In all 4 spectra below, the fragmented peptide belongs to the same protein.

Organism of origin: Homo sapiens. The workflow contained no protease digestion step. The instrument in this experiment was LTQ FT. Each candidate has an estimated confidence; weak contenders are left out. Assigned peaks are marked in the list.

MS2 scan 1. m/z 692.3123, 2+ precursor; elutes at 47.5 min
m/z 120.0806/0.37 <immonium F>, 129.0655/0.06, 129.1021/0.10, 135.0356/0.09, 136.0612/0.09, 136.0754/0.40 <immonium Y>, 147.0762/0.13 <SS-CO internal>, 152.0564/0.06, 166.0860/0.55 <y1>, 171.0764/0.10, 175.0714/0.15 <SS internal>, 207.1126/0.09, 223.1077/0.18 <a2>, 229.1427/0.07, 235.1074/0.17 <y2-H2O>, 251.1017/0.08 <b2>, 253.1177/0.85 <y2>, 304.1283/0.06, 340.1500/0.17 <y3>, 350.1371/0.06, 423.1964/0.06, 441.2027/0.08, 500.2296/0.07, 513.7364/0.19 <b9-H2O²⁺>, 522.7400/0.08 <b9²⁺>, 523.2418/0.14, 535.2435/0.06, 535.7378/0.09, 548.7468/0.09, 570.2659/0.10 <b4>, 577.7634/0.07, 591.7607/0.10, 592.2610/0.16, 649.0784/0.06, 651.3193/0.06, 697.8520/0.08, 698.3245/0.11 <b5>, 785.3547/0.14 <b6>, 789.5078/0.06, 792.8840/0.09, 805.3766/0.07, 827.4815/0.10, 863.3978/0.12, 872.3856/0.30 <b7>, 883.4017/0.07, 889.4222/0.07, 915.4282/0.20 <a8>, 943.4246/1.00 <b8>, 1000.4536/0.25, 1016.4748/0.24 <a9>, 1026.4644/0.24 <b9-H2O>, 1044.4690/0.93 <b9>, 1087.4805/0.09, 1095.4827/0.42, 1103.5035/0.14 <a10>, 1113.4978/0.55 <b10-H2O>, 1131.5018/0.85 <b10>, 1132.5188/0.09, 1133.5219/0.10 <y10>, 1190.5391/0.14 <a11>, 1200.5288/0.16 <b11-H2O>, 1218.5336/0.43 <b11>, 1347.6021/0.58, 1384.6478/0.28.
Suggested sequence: YSYRQSSATSSF
ID confidence: firm, 99%
Runners-up: none

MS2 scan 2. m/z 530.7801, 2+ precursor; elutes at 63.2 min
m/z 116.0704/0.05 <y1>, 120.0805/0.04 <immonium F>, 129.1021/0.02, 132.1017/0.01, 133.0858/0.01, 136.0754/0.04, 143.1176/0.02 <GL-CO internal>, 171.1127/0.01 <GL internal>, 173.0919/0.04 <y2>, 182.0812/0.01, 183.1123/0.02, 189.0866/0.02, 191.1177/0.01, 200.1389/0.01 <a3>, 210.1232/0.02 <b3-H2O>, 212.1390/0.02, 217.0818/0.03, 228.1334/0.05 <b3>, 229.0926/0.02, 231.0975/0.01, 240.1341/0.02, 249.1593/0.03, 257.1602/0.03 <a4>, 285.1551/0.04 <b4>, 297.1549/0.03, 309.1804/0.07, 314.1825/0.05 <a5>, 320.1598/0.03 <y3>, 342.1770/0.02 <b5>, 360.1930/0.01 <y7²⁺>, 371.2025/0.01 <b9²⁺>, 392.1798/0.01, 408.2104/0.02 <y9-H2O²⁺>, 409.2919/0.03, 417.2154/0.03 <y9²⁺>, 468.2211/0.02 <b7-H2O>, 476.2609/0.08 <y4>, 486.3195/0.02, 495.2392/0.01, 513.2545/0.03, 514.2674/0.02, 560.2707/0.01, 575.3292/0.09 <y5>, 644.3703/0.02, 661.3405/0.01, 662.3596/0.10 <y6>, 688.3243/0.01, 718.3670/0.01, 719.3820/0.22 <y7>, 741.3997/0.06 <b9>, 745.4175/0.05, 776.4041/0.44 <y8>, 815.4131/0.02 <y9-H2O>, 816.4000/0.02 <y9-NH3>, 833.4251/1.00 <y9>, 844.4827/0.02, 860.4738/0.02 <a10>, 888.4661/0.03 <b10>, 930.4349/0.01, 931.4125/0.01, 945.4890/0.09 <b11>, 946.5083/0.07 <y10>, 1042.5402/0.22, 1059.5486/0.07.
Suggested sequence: GGLGGGSVRFGP
ID confidence: firm, 99%
Runners-up: none

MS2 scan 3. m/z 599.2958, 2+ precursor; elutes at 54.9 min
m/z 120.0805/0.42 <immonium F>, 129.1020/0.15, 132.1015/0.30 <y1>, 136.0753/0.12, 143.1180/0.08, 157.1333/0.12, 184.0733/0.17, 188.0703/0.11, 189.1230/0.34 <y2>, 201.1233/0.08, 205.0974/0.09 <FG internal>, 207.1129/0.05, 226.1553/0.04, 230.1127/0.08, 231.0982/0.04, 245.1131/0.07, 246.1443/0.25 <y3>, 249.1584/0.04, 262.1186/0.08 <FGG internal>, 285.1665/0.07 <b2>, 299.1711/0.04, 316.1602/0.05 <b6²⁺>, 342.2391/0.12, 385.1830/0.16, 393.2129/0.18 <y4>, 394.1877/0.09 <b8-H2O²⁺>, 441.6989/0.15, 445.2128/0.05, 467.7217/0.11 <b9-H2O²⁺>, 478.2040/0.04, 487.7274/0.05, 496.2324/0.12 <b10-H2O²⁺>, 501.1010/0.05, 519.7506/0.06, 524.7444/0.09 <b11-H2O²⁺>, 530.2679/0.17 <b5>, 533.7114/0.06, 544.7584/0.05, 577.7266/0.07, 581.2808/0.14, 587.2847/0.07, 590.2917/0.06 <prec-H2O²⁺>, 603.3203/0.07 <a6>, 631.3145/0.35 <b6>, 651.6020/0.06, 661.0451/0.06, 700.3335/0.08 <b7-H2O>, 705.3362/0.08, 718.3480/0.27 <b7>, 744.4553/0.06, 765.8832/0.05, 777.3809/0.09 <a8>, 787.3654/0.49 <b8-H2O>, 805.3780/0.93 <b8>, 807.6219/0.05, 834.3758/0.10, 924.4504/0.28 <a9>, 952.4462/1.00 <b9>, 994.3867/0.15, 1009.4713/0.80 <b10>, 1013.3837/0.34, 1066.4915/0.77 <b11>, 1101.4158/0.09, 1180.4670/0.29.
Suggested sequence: RQSSATSSFGGL
ID confidence: firm, 99%
Runners-up: none

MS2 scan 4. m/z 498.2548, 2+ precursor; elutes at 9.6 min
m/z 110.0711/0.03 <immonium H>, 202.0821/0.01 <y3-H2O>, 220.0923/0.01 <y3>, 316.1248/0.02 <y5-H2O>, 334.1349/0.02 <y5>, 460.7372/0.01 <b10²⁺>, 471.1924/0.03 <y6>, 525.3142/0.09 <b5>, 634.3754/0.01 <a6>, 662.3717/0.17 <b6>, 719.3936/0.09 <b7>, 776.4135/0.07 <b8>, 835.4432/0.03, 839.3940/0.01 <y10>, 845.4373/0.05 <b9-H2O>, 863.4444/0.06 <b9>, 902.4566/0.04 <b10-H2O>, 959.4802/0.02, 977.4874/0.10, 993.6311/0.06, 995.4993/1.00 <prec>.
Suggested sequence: RAPSIHGGSGG
ID confidence: firm, 99%
Runners-up: none

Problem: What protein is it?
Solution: Keratin, type I cytoskeletal 19 (KRT19, P08727).

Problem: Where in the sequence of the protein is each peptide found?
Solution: YSYRQSSATSSF (4-15), RQSSATSSFGGL (7-18), GGLGGGSVRFGP (16-27), RAPSIHGGSGG (32-42).

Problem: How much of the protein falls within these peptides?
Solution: 9%, that is 35 of 400 residues.